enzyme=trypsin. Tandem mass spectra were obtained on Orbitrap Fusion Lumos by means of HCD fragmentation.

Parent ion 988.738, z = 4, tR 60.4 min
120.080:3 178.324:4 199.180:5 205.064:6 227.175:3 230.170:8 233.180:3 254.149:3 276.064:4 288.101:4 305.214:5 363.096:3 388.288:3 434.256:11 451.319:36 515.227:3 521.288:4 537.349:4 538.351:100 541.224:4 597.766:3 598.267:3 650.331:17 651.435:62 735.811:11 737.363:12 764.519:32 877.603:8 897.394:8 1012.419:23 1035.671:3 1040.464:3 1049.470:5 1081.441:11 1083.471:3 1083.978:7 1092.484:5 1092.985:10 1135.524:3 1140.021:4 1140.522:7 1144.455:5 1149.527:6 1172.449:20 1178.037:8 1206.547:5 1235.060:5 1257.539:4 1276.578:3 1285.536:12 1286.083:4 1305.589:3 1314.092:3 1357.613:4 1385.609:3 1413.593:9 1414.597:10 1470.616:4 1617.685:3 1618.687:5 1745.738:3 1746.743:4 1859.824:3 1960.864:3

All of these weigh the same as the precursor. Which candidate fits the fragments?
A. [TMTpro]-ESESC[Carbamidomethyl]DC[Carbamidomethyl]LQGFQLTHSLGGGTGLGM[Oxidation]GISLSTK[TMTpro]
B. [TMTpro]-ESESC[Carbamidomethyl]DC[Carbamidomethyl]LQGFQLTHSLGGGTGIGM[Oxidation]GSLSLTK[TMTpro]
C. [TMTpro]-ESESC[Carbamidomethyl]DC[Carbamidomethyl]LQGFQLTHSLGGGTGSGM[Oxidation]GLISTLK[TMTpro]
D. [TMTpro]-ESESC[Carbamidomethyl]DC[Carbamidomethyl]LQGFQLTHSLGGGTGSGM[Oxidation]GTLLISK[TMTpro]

Chosen: D ([TMTpro]-ESESC[Carbamidomethyl]DC[Carbamidomethyl]LQGFQLTHSLGGGTGSGM[Oxidation]GTLLISK[TMTpro]). Matched b and y fragment ions: 14 for A, 14 for B, 16 for C and 20 for D.

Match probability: 99%
Marked peaks:
  120.080 F immonium
  199.180 int. LL-CO
  205.064 int. GM[Oxidation]
  227.175 int. LL
  276.064 int. C[Carbamidomethyl]D
  305.214 cleaved tag
  363.096 int. SC[Carbamidomethyl]D
  434.256 b1
  451.319 y1
  521.288 b2
  538.351 y2
  650.331 b3
  651.435 y3
  737.363 b4
  764.519 y4
  877.603 y5
  897.394 b5
  1012.419 b6
  1035.671 y7
  1040.464 b15-NH3^2+
  1083.471 b16-H2O^2+
  1083.978 b16-NH3^2+
  1092.484 b16^2+
  1092.985 b16^2+ M+1
  1140.021 b17-H2O^2+
  1140.522 b17-NH3^2+
  1144.455 a7
  1172.449 b7
  1257.539 a8
  1276.578 b21-NH3^2+
  1285.536 b8
  1385.609 b24^2+
  1413.593 b9
  1414.597 b9 M+1
  1470.616 b10
  1617.685 b11
  1618.687 b11 M+1
  1745.738 b12
  1746.743 b12 M+1